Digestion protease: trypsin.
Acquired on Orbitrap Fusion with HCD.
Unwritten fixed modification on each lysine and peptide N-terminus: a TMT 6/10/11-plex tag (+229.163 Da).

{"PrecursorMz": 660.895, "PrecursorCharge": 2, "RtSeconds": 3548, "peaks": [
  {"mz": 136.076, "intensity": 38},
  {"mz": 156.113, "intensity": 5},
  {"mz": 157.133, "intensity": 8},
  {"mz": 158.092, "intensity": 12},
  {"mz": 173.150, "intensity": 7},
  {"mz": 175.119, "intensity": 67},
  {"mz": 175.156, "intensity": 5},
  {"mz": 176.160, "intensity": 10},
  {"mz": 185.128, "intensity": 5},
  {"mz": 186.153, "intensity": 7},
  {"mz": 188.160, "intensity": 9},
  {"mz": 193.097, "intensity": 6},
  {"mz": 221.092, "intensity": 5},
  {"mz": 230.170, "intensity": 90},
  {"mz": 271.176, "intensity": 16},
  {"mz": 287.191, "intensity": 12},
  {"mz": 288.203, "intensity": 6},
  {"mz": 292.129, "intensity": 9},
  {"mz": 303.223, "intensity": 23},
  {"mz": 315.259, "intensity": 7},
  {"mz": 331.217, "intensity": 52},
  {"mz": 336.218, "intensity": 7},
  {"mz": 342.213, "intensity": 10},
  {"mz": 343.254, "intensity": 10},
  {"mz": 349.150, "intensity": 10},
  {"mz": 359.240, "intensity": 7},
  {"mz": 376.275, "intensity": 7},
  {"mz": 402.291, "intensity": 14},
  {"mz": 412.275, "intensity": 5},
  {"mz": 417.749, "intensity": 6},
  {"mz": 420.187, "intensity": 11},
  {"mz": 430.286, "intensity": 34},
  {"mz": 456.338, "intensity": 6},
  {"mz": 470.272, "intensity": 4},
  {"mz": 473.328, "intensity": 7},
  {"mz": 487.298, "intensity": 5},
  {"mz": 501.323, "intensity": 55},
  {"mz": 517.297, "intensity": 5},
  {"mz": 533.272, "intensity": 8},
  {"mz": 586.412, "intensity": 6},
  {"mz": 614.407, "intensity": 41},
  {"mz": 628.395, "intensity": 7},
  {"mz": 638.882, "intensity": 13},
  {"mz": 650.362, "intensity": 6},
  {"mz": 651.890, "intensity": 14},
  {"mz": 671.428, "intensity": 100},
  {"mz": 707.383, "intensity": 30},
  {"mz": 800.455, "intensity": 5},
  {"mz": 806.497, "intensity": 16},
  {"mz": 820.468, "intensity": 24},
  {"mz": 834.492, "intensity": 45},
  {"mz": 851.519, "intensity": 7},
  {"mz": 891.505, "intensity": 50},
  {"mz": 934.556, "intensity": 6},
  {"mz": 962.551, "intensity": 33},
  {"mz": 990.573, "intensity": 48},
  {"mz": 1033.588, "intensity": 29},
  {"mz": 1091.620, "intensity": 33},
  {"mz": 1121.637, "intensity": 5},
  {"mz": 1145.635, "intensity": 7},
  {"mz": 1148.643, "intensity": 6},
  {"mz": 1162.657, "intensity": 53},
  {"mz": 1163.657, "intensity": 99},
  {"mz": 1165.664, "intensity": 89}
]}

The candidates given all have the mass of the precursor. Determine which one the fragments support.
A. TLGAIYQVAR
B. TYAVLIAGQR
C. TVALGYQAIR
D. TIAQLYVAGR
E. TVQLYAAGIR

Candidate C. Compare the matched b and y ions: 5 for A, 3 for B, 17 for C, 3 for D and 11 for E.

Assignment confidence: 99%
Peak identities:
175.119: y1
288.203: y2
359.240: y3
487.298: y4
650.362: y5
707.383: y6
820.468: y7
891.505: y8
990.573: y9
331.217: b1
430.286: b2
501.323: b3
614.407: b4
671.428: b5
834.492: b6
962.551: b7
1033.588: b8
158.092: y1-NH3
271.176: y2-NH3
342.213: y3-NH3
470.272: y4-NH3
412.275: b2-H2O
303.223: a1
402.291: a2
473.328: a3
586.412: a4
806.497: a6
934.556: a7
651.890: prec-H2O++
157.133: internal AL-CO
185.128: internal AL
193.097: internal GY-CO
221.092: internal GY
292.129: internal YQ
349.150: internal GYQ
420.187: internal GYQA
136.076: immonium Y
230.170: intact tag